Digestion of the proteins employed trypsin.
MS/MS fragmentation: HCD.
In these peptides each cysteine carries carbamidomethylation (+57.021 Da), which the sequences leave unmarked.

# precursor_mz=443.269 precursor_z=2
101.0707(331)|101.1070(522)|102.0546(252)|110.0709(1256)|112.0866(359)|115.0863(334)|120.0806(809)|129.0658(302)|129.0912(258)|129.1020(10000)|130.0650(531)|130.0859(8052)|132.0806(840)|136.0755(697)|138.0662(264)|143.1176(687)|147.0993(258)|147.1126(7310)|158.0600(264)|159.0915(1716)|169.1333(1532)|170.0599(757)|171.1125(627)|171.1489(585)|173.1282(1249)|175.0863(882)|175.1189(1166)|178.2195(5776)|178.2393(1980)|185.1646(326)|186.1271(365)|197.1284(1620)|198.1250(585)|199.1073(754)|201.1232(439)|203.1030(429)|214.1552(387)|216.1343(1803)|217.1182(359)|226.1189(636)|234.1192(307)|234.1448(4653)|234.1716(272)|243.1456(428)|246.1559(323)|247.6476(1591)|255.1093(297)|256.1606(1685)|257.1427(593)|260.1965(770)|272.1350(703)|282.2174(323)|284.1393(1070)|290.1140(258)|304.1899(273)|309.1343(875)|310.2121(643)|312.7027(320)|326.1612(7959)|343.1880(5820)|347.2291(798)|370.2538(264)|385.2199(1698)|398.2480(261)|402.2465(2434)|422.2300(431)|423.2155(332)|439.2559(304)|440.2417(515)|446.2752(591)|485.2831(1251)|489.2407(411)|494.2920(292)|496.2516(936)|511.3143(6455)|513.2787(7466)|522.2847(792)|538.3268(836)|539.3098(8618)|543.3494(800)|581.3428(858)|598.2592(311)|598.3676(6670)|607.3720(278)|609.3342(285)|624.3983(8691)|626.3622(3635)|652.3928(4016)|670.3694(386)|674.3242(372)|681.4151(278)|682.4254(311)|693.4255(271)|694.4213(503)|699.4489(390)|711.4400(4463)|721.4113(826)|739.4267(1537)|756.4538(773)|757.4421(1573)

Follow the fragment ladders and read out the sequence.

From precursor m/z 443.269 and charge 2+, the neutral mass comes to 884.523 Da.

y-ion ladder, read starting at the C-terminus, from H2O plus a proton (19.018):
y1 147.1126: +128.0948 = K
y2 234.1448: +87.0322 = S
y3 347.2291: +113.0843 = L/I
y5 543.3494: +196.1203 = a gap that fits P + V (order open)
y6 699.4489: +156.0995 = R
Subtracting the last y ion from MH+: 186.08 = W

The b ions, taken from the N-terminus, build up from a proton (1.007):
b2 343.1880: +342.1807 = a gap that fits R + W (order open)
b3 440.2417: +97.0537 = P
b4 539.3098: +99.0681 = V
b5 652.3928: +113.0830 = L/I
b6 739.4267: +87.0339 = S
Mass difference, last b ion to MH+ minus H2O: 128.09 = K

Assigned peptide WRPVLSK, theoretical mass 884.523 Da. Caveat: nothing in these steps tells L from I.

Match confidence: near certain, 99%
Assignments:
147.1126  y1
234.1448  y2
347.2291  y3
543.3494  y5
699.4489  y6
343.1880  b2
440.2417  b3
539.3098  b4
652.3928  b5
739.4267  b6
129.1020  y1-H2O
130.0859  y1-NH3
216.1343  y2-H2O
217.1182  y2-NH3
682.4254  y6-NH3
326.1612  b2-NH3
422.2300  b3-H2O
423.2155  b3-NH3
522.2847  b4-NH3
721.4113  b6-H2O
511.3143  a4
624.3983  a5
310.2121  PVL internal
101.1070  immonium K
112.0866  immonium R-NH3
159.0915  immonium W